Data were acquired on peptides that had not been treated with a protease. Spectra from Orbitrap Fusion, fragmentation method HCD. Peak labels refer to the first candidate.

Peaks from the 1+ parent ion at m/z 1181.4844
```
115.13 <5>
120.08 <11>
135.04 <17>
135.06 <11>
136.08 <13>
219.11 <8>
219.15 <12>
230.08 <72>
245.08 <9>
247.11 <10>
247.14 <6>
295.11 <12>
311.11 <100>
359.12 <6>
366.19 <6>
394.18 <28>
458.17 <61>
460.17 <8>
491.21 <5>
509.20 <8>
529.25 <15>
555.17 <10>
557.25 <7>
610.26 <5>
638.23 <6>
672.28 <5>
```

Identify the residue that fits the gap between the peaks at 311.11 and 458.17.
gap=147.06; residue=phenylalanine (F); residue mass=147.07

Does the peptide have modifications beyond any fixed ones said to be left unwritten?
Modified: yes (oxidation on M2).

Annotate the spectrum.
311.11,b2 +YM(ox)
458.17,b3 +F
557.25,b4 +V
672.28,b5 +D
247.11,b2-CH4SO
394.18,b3-CH4SO
529.25,a4
219.15,int. FV-CO
245.08,int. DE
247.14,int. FV
295.11,int. M(ox)F
359.12,int. DEN
491.21,int. FVDE
509.20,int. M(ox)FVD
120.08,immonium F
136.08,immonium Y

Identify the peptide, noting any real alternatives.
YM(ox)FVDENTF (probable)

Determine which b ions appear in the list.
b2, b3, b4 and b5.